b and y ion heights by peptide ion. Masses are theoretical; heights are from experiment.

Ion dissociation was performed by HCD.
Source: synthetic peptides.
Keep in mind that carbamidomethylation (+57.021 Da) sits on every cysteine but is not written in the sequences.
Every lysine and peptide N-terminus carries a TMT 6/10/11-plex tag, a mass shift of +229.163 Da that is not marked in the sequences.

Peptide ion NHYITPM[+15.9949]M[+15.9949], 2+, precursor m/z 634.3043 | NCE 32
m/z: 1102.555 h: 3 ann: b7
m/z: 858.467 h: 90 ann: b5
m/z: 757.419 h: 79 ann: b4
m/z: 644.335 h: 74 ann: b3
m/z: 551.781 h: 6 ann: b7^2
m/z: 511.189 h: 15 ann: y4
m/z: 481.272 h: 40 ann: b2
m/z: 478.264 h: 8 ann: b6^2
m/z: 429.737 h: 8 ann: b5^2
m/z: 410.141 h: 100 ann: y3
m/z: 379.213 h: 5 ann: b4^2
m/z: 344.213 h: 10 ann: b1
m/z: 313.089 h: 19 ann: y2
m/z: 166.053 h: 12 ann: y1

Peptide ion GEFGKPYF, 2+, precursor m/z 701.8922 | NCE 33
m/z: 1116.593 h: 4 ann: y7
m/z: 987.550 h: 16 ann: y6
m/z: 977.582 h: 10 ann: b5
m/z: 840.482 h: 14 ann: y5
m/z: 783.460 h: 6 ann: y4
m/z: 619.353 h: 59 ann: b7^2
m/z: 563.303 h: 14 ann: b3
m/z: 537.821 h: 7 ann: b6^2
m/z: 489.295 h: 100 ann: b5^2
m/z: 426.202 h: 18 ann: y3
m/z: 416.234 h: 32 ann: b2
m/z: 329.150 h: 5 ann: y2
m/z: 287.192 h: 12 ann: b1

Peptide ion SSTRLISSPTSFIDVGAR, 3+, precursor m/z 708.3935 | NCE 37
m/z: 1349.706 h: 1 ann: y13
m/z: 1236.622 h: 5 ann: y12
m/z: 1149.590 h: 3 ann: y11
m/z: 1062.558 h: 10 ann: y10
m/z: 1061.615 h: 1 ann: b8
m/z: 975.031 h: 3 ann: b17^2
m/z: 965.505 h: 4 ann: y9
m/z: 939.512 h: 4 ann: b16^2
m/z: 911.001 h: 2 ann: b15^2
m/z: 903.989 h: 1 ann: y17^2
m/z: 864.457 h: 7 ann: y8
m/z: 861.467 h: 53 ann: b14^2
m/z: 803.954 h: 5 ann: b13^2
m/z: 777.425 h: 4 ann: y7
m/z: 747.412 h: 16 ann: b12^2
m/z: 673.878 h: 17 ann: b11^2
m/z: 630.357 h: 12 ann: y6
m/z: 579.838 h: 1 ann: b9^2
m/z: 531.311 h: 8 ann: b8^2
m/z: 517.273 h: 5 ann: y5
m/z: 505.282 h: 2 ann: b3
m/z: 487.795 h: 4 ann: b7^2
m/z: 444.279 h: 3 ann: b6^2
m/z: 404.234 h: 2 ann: b2
m/z: 402.246 h: 100 ann: y4
m/z: 387.737 h: 3 ann: b5^2
m/z: 331.195 h: 13 ann: b4^2
m/z: 317.202 h: 4 ann: b1
m/z: 303.178 h: 5 ann: y3
m/z: 246.156 h: 1 ann: y2
m/z: 175.119 h: 21 ann: y1